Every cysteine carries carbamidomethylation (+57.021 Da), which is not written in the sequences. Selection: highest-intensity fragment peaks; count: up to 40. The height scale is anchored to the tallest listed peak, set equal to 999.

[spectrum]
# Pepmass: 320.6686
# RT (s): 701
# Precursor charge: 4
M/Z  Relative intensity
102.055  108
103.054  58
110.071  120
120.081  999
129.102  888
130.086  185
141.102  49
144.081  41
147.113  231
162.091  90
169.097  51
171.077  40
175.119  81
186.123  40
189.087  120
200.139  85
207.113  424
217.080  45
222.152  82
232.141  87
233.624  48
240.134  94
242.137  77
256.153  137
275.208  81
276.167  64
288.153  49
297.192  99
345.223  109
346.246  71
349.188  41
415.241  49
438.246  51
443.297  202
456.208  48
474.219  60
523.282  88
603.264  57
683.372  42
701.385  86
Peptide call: SFSEKEEPAKK (confidence 0.99)
Modifications: none; Calculated monoisotopic mass: 1278.6456 Da; Explained intensity: 76%; Bond coverage: 7 of 10; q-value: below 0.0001; Observed mass: 1278.645 Da; Order not fixed by the main ion series: S1-F2, S3-E4
Marked peaks: y1 147.113; y2 275.208; y3 346.246; y4 443.297; y4 2+ 222.152; y6 701.385; y7 2+ 415.241; y9 2+ 523.282; y9 3+ 349.188; y1-H2O 129.102; y1-NH3 130.086; y6-H2O 683.372; a2 207.113; int. PA-CO 141.102; int. PA 169.097; int. SE-CO 189.087; int. AK 200.139; int. SE 217.080; int. PAK 297.192; int. SEKE 474.219; imm E 102.055; imm F 120.081

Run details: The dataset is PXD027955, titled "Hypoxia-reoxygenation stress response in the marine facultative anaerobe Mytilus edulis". The sample analysed here came from Mytilus edulis. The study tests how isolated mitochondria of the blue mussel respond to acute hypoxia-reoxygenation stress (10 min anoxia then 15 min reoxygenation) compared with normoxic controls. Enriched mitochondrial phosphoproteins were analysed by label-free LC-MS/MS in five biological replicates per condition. Digestion protease: trypsin. The measurements were made on Q Exactive.